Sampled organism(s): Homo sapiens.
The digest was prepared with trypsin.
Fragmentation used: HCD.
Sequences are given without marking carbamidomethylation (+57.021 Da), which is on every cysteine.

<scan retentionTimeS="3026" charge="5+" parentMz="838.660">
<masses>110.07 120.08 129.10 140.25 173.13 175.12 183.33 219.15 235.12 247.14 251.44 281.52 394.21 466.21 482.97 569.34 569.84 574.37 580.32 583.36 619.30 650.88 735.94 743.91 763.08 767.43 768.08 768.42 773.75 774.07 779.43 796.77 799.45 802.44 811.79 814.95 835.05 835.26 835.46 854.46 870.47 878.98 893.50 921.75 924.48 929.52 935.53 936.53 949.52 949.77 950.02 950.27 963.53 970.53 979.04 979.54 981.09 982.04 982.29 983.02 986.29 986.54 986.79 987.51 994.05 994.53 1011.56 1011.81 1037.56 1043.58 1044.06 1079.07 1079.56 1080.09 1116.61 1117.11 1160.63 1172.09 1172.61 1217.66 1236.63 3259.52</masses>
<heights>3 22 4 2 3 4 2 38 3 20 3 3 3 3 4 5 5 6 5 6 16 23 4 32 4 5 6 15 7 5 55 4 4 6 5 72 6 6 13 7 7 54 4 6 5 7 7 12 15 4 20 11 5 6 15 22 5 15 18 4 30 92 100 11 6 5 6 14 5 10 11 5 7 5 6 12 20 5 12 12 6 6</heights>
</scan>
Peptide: FVFLARPTGGILKTSKEADAESLQAAWYPRTSLPTPLR isolated at M+1
Confidence: 90%
Mods: none | Chemical formula: C192H303N51O54 | Calculated monoisotopic mass: 4187.2531 Da | Bond coverage: 15 of 37
Peak annotations: imm(F) 120.08; y1 175.12; a2 219.15; b2 247.14; b3 394.21; y10²⁺ 569.34; y5 583.36; y11²⁺ 650.88; y12²⁺ 743.91; b22³⁺ 773.75; y13²⁺ 779.43; y14²⁺ 814.95; p-NH3⁵⁺ 835.05; y15-NH3²⁺ 870.47; y15²⁺ 878.98; y16²⁺ 935.53; b27³⁺ 963.53; y17-NH3²⁺ 970.53; y17²⁺ 979.04; y17²⁺ M+1 979.54; b20-NH3²⁺ 1043.58; y19²⁺ 1079.07; y19²⁺ M+1 1079.56; b21²⁺ 1116.61; b21²⁺ M+1 1117.11; y21²⁺ 1172.09; y22²⁺ 1236.63